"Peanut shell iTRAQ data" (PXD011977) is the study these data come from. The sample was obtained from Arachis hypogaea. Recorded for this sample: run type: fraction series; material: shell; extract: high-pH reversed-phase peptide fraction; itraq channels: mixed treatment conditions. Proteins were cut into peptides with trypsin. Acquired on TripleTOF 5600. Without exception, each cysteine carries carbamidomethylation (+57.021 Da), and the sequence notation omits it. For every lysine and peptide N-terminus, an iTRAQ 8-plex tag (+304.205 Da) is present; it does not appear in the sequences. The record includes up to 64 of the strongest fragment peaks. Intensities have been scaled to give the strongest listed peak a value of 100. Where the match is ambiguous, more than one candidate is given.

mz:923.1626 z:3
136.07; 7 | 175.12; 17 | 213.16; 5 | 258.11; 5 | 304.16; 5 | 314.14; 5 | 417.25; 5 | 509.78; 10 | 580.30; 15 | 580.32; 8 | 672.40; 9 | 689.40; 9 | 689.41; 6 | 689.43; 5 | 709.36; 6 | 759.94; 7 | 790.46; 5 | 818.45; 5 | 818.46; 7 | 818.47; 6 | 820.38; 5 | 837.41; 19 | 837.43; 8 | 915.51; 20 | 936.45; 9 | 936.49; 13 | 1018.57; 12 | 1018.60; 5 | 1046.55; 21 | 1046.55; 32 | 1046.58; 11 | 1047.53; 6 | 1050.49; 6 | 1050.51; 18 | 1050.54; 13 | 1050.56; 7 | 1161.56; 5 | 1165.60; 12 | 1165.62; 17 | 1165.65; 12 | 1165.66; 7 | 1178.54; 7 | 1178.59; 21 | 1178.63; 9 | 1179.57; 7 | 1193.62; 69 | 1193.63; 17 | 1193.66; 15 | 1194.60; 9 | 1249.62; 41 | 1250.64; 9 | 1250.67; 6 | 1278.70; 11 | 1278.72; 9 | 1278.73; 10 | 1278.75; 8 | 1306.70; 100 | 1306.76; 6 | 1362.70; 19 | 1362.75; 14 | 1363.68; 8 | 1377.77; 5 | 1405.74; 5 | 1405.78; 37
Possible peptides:
1) LRDEPMFLVLAQNVQEYLER, 0.99
PTMs: only the fixed ones | Mass error: -0.8 ppm | Intensity explained: 54% | Residues whose order the peaks leave open: L1-D3
Identified fragments:
b8 1306.70
y10 1249.62
b9 1405.78
b6 1046.55
y9 1178.59
b5 915.51
y6 837.41
y11 1362.70
y8 1050.51
b7 1193.63
y1 175.12
y4 580.30
y7 936.49
a6 1018.57
a8 1278.72
b3-17 672.40
b10(2+) 759.94
Imm-Y 136.07
b4 818.47
y5 709.36
b3 689.43
internal LV 213.16
y6-17 820.38
y3 417.25
internal QE 258.11
y9-17 1161.56
y2 304.16